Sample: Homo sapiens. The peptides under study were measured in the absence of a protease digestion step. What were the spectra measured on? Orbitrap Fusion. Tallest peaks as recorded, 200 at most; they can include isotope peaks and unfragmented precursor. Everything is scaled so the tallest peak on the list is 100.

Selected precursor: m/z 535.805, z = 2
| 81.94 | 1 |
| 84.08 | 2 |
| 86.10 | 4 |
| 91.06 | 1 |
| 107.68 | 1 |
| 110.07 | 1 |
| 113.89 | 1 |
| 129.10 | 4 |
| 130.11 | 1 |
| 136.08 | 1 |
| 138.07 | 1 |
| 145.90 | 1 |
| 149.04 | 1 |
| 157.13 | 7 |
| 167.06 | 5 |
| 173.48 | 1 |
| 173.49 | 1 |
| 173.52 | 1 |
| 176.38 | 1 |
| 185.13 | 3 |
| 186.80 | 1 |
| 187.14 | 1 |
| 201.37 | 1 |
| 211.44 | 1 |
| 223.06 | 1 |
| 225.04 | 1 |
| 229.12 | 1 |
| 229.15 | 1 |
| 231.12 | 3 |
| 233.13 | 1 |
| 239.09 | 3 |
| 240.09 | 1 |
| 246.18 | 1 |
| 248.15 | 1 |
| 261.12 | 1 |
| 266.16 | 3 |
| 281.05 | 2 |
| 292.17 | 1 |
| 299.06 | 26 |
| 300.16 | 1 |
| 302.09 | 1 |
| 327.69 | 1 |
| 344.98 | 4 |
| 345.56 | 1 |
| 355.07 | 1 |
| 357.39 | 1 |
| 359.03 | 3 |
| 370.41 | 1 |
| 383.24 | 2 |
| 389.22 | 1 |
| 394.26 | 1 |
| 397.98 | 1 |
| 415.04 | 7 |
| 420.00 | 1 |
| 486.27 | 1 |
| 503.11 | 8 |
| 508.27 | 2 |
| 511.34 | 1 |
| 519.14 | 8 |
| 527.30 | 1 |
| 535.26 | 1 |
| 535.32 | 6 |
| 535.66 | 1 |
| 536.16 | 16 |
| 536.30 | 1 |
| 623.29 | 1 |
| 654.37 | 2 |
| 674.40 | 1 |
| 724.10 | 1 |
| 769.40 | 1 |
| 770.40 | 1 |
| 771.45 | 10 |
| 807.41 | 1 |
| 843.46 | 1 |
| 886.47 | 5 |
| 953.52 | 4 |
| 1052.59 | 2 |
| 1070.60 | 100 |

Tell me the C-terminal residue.
Valine, V.

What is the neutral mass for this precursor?
First m/z − 1.00728, then × 2: 1069.595 Da.

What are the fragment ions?
* 246.18 = y2 +KV
* 383.24 = y3 +H
* 511.34 = y4 +K
* 674.40 = y5 +Y
* 771.45 = y6 +P
* 886.47 = y7 +D
* 185.13 = b2 +AL
* 300.16 = b3 +D
* 953.52 = b8
* 229.15 = y2-NH3
* 807.41 = b7-H2O
* 157.13 = a2
* 1070.60 = parent
* 84.08 = imm(K-NH3)
* 86.10 = imm(L/I)
* 110.07 = imm(H)
* 136.08 = imm(Y)

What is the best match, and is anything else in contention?
ALDPYKHKV
Match confidence: almost certain, 99%

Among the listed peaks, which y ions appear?
y2, y3, y4, y5, y6 and y7.